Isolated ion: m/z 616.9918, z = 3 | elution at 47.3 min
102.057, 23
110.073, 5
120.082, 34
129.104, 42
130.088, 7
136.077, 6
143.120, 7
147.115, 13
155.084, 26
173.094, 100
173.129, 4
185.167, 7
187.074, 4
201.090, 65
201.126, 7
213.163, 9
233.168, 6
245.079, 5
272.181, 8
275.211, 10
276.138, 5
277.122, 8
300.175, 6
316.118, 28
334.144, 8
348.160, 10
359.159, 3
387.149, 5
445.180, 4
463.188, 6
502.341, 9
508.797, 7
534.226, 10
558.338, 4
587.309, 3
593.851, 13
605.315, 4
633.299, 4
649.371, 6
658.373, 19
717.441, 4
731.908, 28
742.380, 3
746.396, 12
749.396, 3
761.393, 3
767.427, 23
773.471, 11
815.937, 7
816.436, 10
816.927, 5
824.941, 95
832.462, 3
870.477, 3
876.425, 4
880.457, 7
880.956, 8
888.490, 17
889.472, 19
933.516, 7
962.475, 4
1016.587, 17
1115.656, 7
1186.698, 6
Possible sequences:
#1 AEDAFEAVKDGVDNLKK, 99%
Chemical formula: C80H129N21O29 | Monoisotopic mass: 1847.9265 Da | Intensity explained: 78% | Bonds covered: 12 of 16 | Order not shown by the fragments: D10-D13, N14-L15
Peak identities: y1 147.12; y2 275.21; y4 502.34; y8 888.49; y9 1016.59; y9^2 508.80; y10 1115.66; y11 1186.70; y11^2 593.85; y12^2 658.37; y13^2 731.91; y14^2 767.43; y15^2 824.94; y16^2 889.47; b2 201.09; b3 316.12; b5 534.23; y1-H2O 129.10; y1-NH3 130.09; y8-H2O 870.48; y12-H2O^2 649.37; y15-H2O^2 815.94; y16-H2O^2 880.46; y16-NH3^2 880.96; a2 173.09; DA internal 187.07; ED internal 245.08; FE internal 277.12; DAF internal 334.14; AFE internal 348.16; EDAF internal 463.19; immonium E 102.06; immonium F 120.08; y15-H2O^2 13C 816.44

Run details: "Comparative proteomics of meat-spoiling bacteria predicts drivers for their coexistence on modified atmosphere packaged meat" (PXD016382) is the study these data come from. The sample: material: bacterial cells; medium: meat simulation medium; time: exponential growth phase. The peptides come from proteins digested with trypsin. Fragmentation: HCD; instrument: Q Exactive HF-X.